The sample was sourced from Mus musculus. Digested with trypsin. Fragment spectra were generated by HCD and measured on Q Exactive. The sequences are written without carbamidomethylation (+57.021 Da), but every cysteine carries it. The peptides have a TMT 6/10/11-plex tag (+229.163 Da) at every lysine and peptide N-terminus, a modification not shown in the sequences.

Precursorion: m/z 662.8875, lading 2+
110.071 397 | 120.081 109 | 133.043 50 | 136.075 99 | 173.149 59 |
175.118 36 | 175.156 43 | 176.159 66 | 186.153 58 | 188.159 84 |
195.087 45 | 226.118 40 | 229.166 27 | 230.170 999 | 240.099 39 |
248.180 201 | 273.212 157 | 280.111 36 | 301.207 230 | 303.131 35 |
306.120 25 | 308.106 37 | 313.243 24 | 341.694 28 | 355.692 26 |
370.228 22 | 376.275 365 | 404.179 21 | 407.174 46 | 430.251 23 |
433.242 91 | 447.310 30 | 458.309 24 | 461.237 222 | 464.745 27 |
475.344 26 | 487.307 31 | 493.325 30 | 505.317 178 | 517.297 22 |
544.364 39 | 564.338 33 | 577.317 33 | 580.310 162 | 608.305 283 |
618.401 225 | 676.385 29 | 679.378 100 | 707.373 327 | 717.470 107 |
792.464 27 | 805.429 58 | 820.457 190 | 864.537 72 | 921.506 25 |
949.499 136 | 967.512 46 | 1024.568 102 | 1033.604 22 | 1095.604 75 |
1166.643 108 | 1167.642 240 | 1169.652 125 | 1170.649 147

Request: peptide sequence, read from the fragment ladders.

With a charge of 2+, the precursor at m/z 662.8875 amounts to 1323.760 Da as a neutral molecule.

Start at 19.018 (water plus a proton) and follow the y series from the C-terminus:
y1 376.275: +357.257 = K(+229.16)
y2 505.317: +129.042 = E
y3 618.401: +113.084 = L/I
y4 717.470: +99.069 = V
y5 864.537: +147.067 = F
y6 1024.568: +160.031 = C(+57.02)
Remaining mass between the last y ion and MH+: 300.20 = A with the terminal +229.16

b ions in order from the N-terminus, measured from a proton (1.007):
b1 301.207: +300.200 = A with the terminal +229.16
b2 461.237: +160.030 = C(+57.02)
b3 608.305: +147.068 = F
b4 707.373: +99.068 = V
b5 820.457: +113.084 = L/I
b6 949.499: +129.042 = E
(MH+ - H2O) less the final b ion: 357.26 = K(+229.16)

The matching peptide is ACFVLEK; 1323.763 Da is its calculated mass. The masses do not tell L from I, so that choice is not read from the ladders.

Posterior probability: 0.99
Annotated peaks:
376.275	y1
505.317	y2
618.401	y3
717.470	y4
864.537	y5
1024.568	y6
301.207	b1
461.237	b2
608.305	b3
707.373	b4
820.457	b5
949.499	b6
487.307	y2-18
273.212	a1
433.242	a2
580.310	a3
679.378	a4
792.464	a5
921.506	a6
280.111	int CF-28
308.106	int CF
407.174	int CFV
120.081	F immonium
133.043	C(cam) immonium
230.170	cleaved tag